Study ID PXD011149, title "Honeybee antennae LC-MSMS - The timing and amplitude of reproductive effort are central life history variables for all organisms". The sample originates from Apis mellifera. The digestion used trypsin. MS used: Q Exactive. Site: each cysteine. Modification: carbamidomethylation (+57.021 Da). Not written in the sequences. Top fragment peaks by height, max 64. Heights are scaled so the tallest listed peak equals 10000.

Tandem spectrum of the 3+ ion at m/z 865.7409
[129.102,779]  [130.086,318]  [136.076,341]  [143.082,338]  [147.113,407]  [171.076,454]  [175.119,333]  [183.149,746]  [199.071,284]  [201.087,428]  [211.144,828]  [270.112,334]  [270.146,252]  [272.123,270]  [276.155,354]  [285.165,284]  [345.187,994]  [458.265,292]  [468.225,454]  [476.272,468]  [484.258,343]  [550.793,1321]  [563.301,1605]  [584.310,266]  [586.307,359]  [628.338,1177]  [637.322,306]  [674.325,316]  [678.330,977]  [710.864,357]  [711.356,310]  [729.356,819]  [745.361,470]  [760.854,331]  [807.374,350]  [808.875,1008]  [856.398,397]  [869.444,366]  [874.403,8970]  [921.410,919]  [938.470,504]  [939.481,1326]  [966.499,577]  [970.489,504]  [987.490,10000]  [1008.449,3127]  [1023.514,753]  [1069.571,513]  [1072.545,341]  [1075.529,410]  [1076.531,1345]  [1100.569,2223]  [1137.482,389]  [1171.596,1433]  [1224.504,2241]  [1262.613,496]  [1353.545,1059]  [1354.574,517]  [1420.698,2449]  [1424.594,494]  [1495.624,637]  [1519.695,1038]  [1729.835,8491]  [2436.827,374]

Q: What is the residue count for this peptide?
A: Residues: 23.

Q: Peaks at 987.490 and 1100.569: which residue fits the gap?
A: With a residue mass of 113.084, leucine or isoleucine (L/I) matches the gap of 113.079.

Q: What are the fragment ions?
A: 147.113 [y1], 276.155 [y2], 476.272 [y4], 563.301 [y5], 678.330 [y6], 807.374 [y7], 921.410 [y8], 1008.449 [y9], 1137.482 [y10], 1224.504 [y11], 1353.545 [y12], 1424.594 [y13], 1495.624 [y14], 285.165 [b2], 674.325 [b5], 745.361 [b6], 874.403 [b7], 987.490 [b8], 1100.569 [b9], 550.793 [b9^2+], 1171.596 [b10], 586.307 [b10^2+], 129.102 [y1-H2O], 130.086 [y1-NH3], 458.265 [y4-H2O], 856.398 [b7-H2O], 143.082 [int. AA], 201.087 [int. AE], 272.123 [int. AAE], 136.076 [Y immonium]

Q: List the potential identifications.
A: QRPEYAELLAAESESNEDSSLEK
Confidence in the match: 99%

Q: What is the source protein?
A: Multidrug resistance-associated protein 4 (LOC551061, A0A7M7GZ64), residues 696 to 718.

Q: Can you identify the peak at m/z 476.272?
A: The peak at m/z 476.272 is y4: the last 4 residues (SLEK), charge 1+.

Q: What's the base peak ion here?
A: You are looking at b8 at m/z 987.490, which corresponds to the first 8 residues (QRPEYAEL), charge 1+.